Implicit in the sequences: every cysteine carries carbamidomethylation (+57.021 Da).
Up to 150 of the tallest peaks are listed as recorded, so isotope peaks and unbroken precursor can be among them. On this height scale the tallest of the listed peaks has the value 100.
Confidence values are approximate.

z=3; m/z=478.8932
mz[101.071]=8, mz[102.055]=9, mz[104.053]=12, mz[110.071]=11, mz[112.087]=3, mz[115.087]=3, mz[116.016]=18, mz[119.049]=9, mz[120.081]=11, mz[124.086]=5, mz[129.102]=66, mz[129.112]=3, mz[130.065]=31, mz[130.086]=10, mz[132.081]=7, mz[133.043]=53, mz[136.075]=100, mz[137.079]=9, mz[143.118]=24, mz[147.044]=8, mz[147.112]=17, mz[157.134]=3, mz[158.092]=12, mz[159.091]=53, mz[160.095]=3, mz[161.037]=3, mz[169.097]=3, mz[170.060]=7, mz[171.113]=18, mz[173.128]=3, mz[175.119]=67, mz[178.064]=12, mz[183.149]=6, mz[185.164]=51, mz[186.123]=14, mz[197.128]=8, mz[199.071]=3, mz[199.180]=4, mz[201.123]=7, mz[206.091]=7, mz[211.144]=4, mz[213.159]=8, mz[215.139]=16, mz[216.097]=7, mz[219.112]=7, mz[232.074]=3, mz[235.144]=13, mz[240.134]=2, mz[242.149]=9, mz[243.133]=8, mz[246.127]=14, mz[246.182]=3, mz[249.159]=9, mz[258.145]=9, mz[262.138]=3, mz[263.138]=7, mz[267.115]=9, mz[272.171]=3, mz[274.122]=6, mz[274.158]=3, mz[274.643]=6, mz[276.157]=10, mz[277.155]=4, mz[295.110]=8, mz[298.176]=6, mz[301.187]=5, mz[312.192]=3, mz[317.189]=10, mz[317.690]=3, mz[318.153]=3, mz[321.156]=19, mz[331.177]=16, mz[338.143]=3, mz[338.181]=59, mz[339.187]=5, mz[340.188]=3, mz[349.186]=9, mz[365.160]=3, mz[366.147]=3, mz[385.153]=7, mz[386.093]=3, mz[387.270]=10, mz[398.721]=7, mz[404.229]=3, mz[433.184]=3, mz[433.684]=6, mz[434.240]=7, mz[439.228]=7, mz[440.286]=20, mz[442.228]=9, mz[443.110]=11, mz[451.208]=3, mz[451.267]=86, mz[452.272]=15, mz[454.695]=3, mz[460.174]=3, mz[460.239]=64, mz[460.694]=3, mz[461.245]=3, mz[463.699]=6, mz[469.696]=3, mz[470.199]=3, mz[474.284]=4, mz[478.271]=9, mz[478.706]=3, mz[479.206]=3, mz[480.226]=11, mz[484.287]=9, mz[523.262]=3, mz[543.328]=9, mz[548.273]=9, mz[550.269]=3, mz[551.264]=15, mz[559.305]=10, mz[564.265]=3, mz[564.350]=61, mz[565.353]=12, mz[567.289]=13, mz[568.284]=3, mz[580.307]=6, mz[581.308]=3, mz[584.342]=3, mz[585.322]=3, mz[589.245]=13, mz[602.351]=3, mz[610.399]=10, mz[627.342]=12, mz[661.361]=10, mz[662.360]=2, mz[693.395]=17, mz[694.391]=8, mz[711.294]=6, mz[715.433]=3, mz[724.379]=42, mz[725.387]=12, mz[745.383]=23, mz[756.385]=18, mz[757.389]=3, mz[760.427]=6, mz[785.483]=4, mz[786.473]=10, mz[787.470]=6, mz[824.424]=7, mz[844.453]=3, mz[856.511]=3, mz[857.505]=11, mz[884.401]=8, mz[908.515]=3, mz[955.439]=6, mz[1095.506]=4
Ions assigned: 104.053 imm M, 112.087 imm R-NH3, 129.112 imm R, 133.043 imm C(cam), 136.075 imm Y, 137.079 imm Y 13C, 158.092 y1-NH3, 169.097 b2-NH3, 175.119 y1, 186.123 b2, 321.156 y2-NH3, 331.177 b3-H2O, 338.181 y2, 339.187 y2 13C, 340.188 y2 13C2, 349.186 b3, 366.147 internal-YMA, 434.240 y3-NH3, 451.267 y3, 452.272 y3 13C, 523.262 a5, 550.269 internal-CLLY, 551.264 b5, 564.350 y4, 565.353 y4 13C, 711.294 b6, 724.379 y5, 725.387 y5 13C, 955.439 y7
Match: GKYMACCLLYR
Chance of being right: 99%
Mods: only the fixed ones | Formula: C62H99N17O16S3 | Calculated mass: 1433.6618 Da | Precursor error: -2.8 ppm | Intensity explained: 38% | From protein: Tubulin alpha chain (tuba, Q28IX8) | Protein positions: 310-320

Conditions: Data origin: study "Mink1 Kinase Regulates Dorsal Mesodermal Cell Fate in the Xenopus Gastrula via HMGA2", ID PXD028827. Sample: Xenopus tropicalis. The sample: material: whole embryo lysate, soluble fraction; genotype: mink1 crispant; treatment: Cas9 with mink1 sgRNA injection; time: stage 11.5. The instrument used was LTQ Orbitrap Elite.